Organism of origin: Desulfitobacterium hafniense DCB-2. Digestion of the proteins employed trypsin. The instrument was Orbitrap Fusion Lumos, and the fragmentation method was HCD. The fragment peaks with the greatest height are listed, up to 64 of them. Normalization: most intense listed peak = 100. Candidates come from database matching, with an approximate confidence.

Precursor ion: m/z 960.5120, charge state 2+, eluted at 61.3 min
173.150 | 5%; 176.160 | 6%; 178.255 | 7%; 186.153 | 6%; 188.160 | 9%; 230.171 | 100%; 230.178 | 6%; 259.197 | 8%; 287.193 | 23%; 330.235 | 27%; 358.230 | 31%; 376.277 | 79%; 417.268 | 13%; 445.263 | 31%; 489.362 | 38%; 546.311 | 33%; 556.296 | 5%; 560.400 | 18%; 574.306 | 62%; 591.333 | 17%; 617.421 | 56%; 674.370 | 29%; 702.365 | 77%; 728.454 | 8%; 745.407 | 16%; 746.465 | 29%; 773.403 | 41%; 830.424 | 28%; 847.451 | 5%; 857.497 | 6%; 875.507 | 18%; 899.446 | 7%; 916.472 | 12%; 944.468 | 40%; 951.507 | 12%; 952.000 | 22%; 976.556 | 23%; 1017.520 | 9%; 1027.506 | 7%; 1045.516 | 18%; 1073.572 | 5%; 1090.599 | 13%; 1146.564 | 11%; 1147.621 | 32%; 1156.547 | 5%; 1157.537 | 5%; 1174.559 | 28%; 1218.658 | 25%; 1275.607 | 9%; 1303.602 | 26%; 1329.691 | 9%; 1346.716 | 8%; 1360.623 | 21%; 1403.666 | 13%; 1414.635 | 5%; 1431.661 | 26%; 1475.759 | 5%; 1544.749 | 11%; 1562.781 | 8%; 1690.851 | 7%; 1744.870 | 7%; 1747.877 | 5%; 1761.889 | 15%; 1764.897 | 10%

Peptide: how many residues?
15 residues in total.

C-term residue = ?
Lysine, i.e. K.

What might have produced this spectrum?
[TMT6plex]-GASEQAGNTEEGALK[TMT6plex]
Chance of being right: 0.99

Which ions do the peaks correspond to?
230.171	whole tag
376.277	y1+
702.365	b5+
574.306	b4+
617.421	y4+
773.403	b6+
944.468	b8+
489.362	y2+
546.311	a4+
1147.621	y9+
445.263	b3+
358.230	b2+
746.465	y5+
674.370	a5+
1174.559	b10+
830.424	b7+
330.235	a2+
1431.661	b13+
1303.602	b11+
1218.658	y10+
287.193	b1+
976.556	y7+
952.000	prec-NH3++
1360.623	b12+
1045.516	b9+
560.400	y3+
875.507	y6+
745.407	a6+
1090.599	y8+
417.268	a3+
1403.666	a13+
951.507	prec-H2O++
916.472	a8+
1146.564	a10+
1544.749	b14+
1017.520	a9+
1329.691	y11-NH3+
1275.607	a11+
1562.781	y13+
1346.716	y11+
259.197	a1+
728.454	y5-H2O+
1027.506	b9-H2O+
857.497	y6-H2O+
1475.759	y12+
1073.572	y8-NH3+
556.296	b4-H2O+
1157.537	b10-NH3+
1156.547	b10-H2O+
1414.635	b13-NH3+

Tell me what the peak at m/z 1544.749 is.
m/z 1544.749 represents b14+, namely the first 14 residues (GASEQAGNTEEGAL), charge 1+.

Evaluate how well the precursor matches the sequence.
The calculated value is m/z 960.5074, and the resulting error is +4.8 ppm.

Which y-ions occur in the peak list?
y1, y2, y3, y4, y5, y6, y7, y8, y9, y10, y11, y12 and y13.